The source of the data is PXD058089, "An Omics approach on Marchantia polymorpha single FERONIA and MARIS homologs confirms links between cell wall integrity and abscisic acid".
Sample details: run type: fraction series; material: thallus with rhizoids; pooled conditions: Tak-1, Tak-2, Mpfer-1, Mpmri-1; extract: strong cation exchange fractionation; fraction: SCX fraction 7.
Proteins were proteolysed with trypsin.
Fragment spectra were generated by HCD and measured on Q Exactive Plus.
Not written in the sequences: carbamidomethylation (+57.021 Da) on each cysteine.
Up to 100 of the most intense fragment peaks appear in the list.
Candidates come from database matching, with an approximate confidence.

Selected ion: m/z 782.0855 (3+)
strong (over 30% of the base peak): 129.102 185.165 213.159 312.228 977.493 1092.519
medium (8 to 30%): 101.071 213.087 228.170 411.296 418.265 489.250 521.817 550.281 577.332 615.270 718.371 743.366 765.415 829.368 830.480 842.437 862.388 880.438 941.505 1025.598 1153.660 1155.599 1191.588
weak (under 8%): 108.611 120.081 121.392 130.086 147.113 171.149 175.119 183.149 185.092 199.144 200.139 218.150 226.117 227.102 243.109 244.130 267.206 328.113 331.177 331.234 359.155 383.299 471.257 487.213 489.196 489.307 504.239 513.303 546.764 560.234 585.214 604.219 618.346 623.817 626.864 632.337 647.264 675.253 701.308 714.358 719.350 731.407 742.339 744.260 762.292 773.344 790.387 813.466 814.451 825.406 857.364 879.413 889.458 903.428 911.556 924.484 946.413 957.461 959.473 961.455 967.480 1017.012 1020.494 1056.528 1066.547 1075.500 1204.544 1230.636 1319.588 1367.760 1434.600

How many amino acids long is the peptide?
The peptide is 22 residues long.

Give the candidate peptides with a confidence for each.
VLVVKPTSSNQVDPDFEASLAK
Certainty: secure

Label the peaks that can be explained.
b2 = 213.159, a2 = 185.165, y9 = 977.493, y10 = 1092.519, b3 = 312.228, y1-H2O = 129.102, y9 2+ = 489.250, y11 = 1191.588, y7 = 765.415, b11 2+ = 577.332, y8 = 880.438, b4 = 411.296, y4 = 418.265, imm Q = 101.071, internal DP = 213.087, b10 = 1025.598, internal PTSSNQ = 615.270, internal VK = 228.170, b11 = 1153.660, y5 = 489.307, y2 = 218.150, y1 = 147.113, y6 = 618.346, y17 2+ = 903.428, internal PDFEA = 560.234, y20 2+ = 1066.547, internal NQ = 243.109, y10-NH3 = 1075.500, internal VV-CO = 171.149, internal VV = 199.144, internal DP-CO = 185.092, b9 = 911.556, y18 2+ = 967.480, b13 = 1367.760, y10 2+ = 546.764, a4 = 383.299, internal DPD = 328.113, b10 2+ = 513.303, y3 = 331.234, imm F = 120.081, y2-H2O = 200.139, internal PDFEAS = 647.264, y1-NH3 = 130.086, internal PTSSN = 487.213, b12 2+ = 626.864, y19 2+ = 1017.012, internal PDFE = 489.196